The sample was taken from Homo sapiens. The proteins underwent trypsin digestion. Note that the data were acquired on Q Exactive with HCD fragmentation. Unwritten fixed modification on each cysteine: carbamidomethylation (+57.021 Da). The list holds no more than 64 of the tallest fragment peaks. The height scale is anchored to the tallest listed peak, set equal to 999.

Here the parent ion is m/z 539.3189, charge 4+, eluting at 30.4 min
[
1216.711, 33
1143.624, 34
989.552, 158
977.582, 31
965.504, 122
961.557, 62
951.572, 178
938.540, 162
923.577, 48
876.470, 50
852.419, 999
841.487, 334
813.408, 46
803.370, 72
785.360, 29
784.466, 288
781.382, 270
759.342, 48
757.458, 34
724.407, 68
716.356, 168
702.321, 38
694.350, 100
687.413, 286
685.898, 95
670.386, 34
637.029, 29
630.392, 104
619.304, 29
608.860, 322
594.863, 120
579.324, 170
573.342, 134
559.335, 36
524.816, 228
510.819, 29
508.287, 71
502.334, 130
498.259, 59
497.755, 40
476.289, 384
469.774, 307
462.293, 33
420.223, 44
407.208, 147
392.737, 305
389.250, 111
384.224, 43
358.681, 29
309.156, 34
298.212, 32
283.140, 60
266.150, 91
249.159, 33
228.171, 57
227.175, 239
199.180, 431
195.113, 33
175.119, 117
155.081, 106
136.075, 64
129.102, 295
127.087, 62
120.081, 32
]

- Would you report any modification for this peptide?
  The answer is no.

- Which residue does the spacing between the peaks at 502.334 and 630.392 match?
  Spacing 128.058 -> glutamine (Q), residue mass 128.059.

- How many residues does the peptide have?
  A total of 21 residues.

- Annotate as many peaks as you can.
  175.119 = y1 +R; 389.250 = y3 +TL; 502.334 = y4 +L; 630.392 = y5 +Q; 687.413 = y6 +G; 784.466 = y7 +P; 392.737 = y7^2+; 841.487 = y8 +G; 938.540 = y9 +P; 469.774 = y9^2+; 228.171 = b2 +VK; 951.572 = b9; 476.289 = b9^2+; 524.816 = b10^2+ +P; 573.342 = b11^2+ +P; 1216.711 = b12 +A; 608.860 = b12^2+; 685.898 = b14^2+ +PG; 670.386 = y6-NH3; 384.224 = y7-NH3^2+; 923.577 = a9; 127.087 = int(PG-CO); 155.081 = int(PG); 195.113 = int(PP); 266.150 = int(APP); 283.140 = int(PGQ); 309.156 = int(PGPG); 420.223 = int(PPAPG)

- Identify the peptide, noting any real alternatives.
  VKLQSRPAAPPAPGPGQLTLR
Probability correct: 99%

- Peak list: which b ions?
  b2, b9, b10, b11, b12 and b14.